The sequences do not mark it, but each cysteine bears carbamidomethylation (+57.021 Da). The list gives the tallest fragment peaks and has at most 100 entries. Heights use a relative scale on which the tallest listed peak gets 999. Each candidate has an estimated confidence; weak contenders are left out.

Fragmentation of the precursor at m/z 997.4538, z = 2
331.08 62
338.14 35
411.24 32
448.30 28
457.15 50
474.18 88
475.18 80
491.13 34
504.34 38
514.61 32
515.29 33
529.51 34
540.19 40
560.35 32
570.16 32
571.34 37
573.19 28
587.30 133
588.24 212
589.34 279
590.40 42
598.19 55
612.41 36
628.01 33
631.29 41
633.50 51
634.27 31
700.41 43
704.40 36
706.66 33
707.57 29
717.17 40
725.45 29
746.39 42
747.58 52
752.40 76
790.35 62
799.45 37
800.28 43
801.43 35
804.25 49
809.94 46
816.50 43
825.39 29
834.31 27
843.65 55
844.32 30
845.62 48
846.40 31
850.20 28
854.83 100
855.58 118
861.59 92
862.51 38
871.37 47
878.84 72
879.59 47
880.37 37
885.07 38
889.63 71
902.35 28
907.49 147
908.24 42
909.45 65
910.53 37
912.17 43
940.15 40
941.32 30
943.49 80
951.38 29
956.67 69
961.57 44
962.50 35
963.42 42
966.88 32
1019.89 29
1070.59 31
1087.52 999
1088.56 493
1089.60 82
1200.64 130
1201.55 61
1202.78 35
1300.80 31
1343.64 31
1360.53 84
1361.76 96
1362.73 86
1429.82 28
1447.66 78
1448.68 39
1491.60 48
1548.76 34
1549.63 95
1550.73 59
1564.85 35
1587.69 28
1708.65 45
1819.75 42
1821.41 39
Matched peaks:
504.34 → y(4)
633.50 → y(5) +E
746.39 → y(6) +L
861.59 → y(7) +D
1087.52 → y(9) +PE
1200.64 → y(10) +L
1360.53 → y(11) +C
1447.66 → y(12) +S
1548.76 → y(13) +T
1708.65 → y(14) +C
854.83 → y(14)++
907.49 → b(7)
1361.76 → b(11)
1819.75 → b(15)
1070.59 → y(9)-NH3
1429.82 → y(12)-H2O
862.51 → y(7) iso1
1088.56 → y(9) iso1
1201.55 → y(10) iso1
1362.73 → b(11) iso1
1448.68 → y(12) iso1
Interpretation: WVCTSCLPEDLELTDR [secure]
PTMs: only the fixed ones
Monoisotopic mass: 1992.8921 Da
Error: +0.5 ppm
Intensity explained: 41%
Backbone bonds with an ion: 11 of 15
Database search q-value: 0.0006
Source protein: Putative 2-aminoethylphosphonate:pyruvateaminotransferase-likeprotein,putative (TCDM_03984, V5DIW5)
Position in protein: 164-179
Species: Trypanosoma cruzi

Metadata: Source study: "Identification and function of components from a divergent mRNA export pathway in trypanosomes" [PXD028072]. Material from Trypanosoma cruzi Dm28c was analysed. For digestion, trypsin was used. The experiment used LTQ Orbitrap XL ETD as its mass spectrometer. MS2 resolution: low (0.5 m/z tolerance).